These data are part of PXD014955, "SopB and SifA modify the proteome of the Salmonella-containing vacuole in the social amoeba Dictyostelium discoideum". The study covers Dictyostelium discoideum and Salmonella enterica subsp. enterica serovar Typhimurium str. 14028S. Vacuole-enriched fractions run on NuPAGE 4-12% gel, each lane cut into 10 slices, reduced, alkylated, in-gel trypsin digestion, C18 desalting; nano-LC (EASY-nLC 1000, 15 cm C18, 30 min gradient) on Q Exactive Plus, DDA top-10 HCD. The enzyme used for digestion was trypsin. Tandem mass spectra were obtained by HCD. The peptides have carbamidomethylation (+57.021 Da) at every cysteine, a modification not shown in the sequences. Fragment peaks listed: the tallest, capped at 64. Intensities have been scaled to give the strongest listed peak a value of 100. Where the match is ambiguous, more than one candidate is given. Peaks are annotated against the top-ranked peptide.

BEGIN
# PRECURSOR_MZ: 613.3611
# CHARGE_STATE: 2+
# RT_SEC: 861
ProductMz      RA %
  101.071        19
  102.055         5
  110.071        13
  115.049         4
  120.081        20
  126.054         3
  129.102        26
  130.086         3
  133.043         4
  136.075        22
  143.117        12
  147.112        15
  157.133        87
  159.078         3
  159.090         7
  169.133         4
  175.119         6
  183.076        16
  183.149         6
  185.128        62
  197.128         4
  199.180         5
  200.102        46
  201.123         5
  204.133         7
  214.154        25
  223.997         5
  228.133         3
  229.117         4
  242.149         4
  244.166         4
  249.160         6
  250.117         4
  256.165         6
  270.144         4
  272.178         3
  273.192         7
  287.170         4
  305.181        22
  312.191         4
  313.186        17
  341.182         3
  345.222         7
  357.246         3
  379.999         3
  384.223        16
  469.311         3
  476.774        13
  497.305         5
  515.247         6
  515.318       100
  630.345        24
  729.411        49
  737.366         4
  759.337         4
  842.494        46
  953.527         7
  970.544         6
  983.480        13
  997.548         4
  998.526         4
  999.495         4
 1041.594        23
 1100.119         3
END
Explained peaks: 101.07 = Q immonium, 129.10 = y1-H2O, 130.09 = y1-NH3, 147.11 = y1, 157.13 = a2, 159.08 = int(TG), 185.13 = b2, 200.10 = int(AQ), 204.13 = y2, 214.15 = int(QI-CO), 242.15 = int(QI), 256.17 = b3, 287.17 = y3-H2O, 305.18 = y3, 312.19 = int(PIT), 313.19 = int(IAQ), 384.22 = b4, 469.31 = a5, 476.77 = y9-H2O^2+, 497.31 = b5, 515.32 = y5, 630.35 = y6, 729.41 = y7, 842.49 = y8, 953.53 = y9-NH3, 970.54 = y9, 1041.59 = y10
Hits: {"AIAQIVDPITGK": "99%"}
Modifications: none | Molecular formula: C55H96N14O17 | Theoretical neutral mass: 1224.7078 Da | Precursor error: -0.1 ppm | Cleavages seen: 9 of 11 | Protein: Nucleoporin 210 (nup210, Q54IS9) | Measured neutral mass: 1224.708 Da | Residues whose order the peaks leave open: A1-I2, P8-I9